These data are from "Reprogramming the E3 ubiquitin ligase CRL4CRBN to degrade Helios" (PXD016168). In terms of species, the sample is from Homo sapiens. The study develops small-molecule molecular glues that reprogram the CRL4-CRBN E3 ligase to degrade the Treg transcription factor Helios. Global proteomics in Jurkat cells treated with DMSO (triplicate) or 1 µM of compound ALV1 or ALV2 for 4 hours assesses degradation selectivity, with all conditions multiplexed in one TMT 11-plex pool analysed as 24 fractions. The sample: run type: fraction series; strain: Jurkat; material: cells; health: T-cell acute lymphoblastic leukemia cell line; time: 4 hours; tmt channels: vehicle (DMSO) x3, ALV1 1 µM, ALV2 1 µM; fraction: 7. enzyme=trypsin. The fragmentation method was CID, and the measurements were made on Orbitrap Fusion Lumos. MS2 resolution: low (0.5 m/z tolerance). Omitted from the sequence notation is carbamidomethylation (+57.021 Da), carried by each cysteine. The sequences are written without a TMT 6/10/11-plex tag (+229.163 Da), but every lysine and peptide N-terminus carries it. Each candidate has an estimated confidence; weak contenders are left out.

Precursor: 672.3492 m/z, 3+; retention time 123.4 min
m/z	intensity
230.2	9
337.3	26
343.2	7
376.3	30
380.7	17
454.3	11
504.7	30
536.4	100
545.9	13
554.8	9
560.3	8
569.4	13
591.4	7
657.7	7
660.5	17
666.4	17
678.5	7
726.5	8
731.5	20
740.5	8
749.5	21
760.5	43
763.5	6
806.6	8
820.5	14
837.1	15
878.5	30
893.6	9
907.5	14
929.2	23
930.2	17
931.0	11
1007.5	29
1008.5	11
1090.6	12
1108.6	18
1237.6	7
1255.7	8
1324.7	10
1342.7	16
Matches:
#1 LFTSAEETFSHCK, confident
Modifications: only the fixed ones
Bond coverage: 12 of 12
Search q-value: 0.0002
Protein: Protein arginine N-methyltransferase 3 (PRMT3, O60678)
Protein positions: 56-68
Marked peaks: 536.4 y2; 760.5 y4; 878.5 b6; 504.7 y6++ or b7++; 376.3 y1; 1007.5 b7; 337.3 y3++ or y6+++; 749.5 b5; 731.5 b11-H2O++ or b5-H2O; 1108.6 b8; 380.7 y4++; 660.5 b4-H2O or y9-H2O++; 666.4 parent-H2O+++; 1342.7 b10; 837.1 y12++; 907.5 y5; 820.5 b12++; 545.9 b8-H2O++; 569.4 y7++; 1090.6 b8-H2O; 454.3 y5++; 1324.7 b10-H2O; 554.8 b8++; 560.3 y7-H2O++; 740.5 b11++; 1255.7 b9; 678.5 b4; 1237.6 b9-H2O; 343.2 b1; 591.4 b3; 763.5 y11++